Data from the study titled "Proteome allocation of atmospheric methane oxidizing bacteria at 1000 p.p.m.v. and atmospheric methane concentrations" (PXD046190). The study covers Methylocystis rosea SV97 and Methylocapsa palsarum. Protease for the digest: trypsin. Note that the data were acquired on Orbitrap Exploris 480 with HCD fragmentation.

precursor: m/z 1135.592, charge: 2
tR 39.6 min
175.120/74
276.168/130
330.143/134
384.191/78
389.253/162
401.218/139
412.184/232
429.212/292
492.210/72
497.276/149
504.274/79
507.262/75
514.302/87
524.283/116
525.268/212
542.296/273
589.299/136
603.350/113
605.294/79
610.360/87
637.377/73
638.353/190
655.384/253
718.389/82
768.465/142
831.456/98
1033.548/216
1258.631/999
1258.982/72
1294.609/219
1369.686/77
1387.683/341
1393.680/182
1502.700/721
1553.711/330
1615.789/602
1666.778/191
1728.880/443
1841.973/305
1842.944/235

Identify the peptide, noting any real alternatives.
SGANVLLLDEPTNDLDVDTLR (high, 90%)

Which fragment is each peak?
1258.63 y11, 1502.70 y13, 1615.79 y14, 1728.88 y15, 1387.68 y12, 1841.97 y16, 429.21 b5, 542.30 b6, 655.38 b7, 412.18 b5-17, 525.27 b6-17, 638.35 b7-17, 389.25 y3, 768.47 b8, 401.22 a5, 330.14 b4, 524.28 b6-18, 603.35 y5, 831.46 y7, 514.30 a6, 504.27 y4, 175.12 y1, 637.38 b7-18

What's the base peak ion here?
m/z 1258.631 is labelled y11, which refers to the last 11 residues (PTNDLDVDTLR), charge 1+.

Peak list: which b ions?
b4, b5, b6, b7 and b8.